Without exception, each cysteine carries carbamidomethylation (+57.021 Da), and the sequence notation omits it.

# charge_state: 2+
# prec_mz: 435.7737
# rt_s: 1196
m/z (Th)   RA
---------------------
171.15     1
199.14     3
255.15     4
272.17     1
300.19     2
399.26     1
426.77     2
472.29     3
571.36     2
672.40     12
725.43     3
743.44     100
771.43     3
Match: RSLLTPAI (0.40); else VVLSPVTR (0.10)
Different peptides fit this precursor.
Interpreted peaks for the leading candidate: 300.19 y3; 426.77 precursor-H2O++; 571.36 b5

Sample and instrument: Conditions of this sample: material: biological traces on historical clothing; extract: SDS-PAGE single band, trypsin digest. Proteins were proteolysed with trypsin. Data were collected on Orbitrap Astral.